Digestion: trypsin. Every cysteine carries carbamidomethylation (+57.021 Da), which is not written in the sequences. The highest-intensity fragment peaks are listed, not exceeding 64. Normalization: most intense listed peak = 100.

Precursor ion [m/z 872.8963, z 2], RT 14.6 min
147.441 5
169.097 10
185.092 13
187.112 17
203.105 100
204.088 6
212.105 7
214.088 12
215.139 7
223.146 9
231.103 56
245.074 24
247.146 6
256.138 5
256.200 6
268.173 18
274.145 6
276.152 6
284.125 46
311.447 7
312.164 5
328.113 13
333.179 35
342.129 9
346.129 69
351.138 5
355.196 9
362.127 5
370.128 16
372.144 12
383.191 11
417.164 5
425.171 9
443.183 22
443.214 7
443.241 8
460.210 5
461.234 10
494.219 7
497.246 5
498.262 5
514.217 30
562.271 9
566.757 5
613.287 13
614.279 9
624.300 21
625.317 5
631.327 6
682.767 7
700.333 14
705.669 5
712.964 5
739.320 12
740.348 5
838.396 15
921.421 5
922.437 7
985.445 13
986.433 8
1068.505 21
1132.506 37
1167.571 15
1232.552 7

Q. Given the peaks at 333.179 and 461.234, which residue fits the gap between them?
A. The residue matching the gap of 128.055 is glutamine (Q), residue mass 128.059.

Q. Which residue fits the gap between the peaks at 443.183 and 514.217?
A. A residue mass of 71.037, that of alanine (A), matches the observed gap of 71.034.

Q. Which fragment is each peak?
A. internal-PA 169.097; a2 203.105; internal-VF 247.146; y2 276.152; internal-DPA 284.125; b3-H2O 328.113; y3 333.179; internal-EDP 342.129; b3 346.129; internal-DPAV 383.191; b4-H2O 425.171; b4 443.183; y4 461.234; b5 514.217; internal-PAVFM[+15.9949] 562.271; y9++ 566.757; b6 613.287; y5 624.300; y12++ 700.333; y6 739.320; y7 838.396; y8 985.445; y9-CH4SO 1068.505; y9 1132.506; y10-CH4SO 1167.571

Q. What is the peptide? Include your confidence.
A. TEDPAVFM[+15.9949]VDYQGEK (prob. 0.99)